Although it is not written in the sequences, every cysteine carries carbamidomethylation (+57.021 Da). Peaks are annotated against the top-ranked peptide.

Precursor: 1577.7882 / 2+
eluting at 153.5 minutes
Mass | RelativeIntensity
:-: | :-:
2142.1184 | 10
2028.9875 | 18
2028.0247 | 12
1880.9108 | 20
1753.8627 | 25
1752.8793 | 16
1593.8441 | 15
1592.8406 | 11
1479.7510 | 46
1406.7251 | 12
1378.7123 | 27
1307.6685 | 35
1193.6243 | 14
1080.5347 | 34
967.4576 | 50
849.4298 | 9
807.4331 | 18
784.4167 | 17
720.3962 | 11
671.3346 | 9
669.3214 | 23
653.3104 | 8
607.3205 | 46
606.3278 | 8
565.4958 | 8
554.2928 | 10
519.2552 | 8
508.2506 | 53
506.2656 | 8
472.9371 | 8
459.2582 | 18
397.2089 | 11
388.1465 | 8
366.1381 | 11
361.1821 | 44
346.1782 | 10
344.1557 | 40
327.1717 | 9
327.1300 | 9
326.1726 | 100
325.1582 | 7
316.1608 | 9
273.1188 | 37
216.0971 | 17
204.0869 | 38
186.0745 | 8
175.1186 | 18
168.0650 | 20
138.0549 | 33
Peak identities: 175.12 is y1 +R, 361.18 is y3 +GE, 508.25 is y4 +F, 607.32 is y5 +V, 720.40 is y6 +I, 807.43 is y7 +S, 967.46 is y8 +C, 1080.53 is y9 +I, 1193.62 is y10 +I, 1307.67 is y11 +N, 1378.71 is y12 +A, 1479.75 is y13 +T, 1592.84 is y14 +I, 1752.88 is y15 +C, 1880.91 is y16 +Q, 2028.02 is y17 +F, 216.10 is b2 +SQ, 273.12 is b3 +G, 344.16 is b4 +A, 554.29 is b6 +PL, 669.32 is b7 +D, 327.13 is b4-NH3, 316.16 is a4, 326.17 is int(PLD), 346.18 is int(PTF), 397.21 is int(APLD), 459.26 is int(PTFL), 606.33 is int(PTFLF), 671.33 is int(PLDPTF), 1593.84 is y14 13C
Peptide: SQGAPLDPTFLFQCITANIICSIVFGER - high, 99%
Elemental formula: C141H220N36O42S2 | Theoretical neutral mass: 3153.5627 Da | Precursor error: -0.3 ppm | Protein match: Cytochrome P450 (Cyp2b10, G3X8Q9) | Protein positions: 160-187 | Observed mass: 3153.562 Da

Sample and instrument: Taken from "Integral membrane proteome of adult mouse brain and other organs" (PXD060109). Material from Mus musculus was analysed. The protein sample was treated with trypsin for digestion.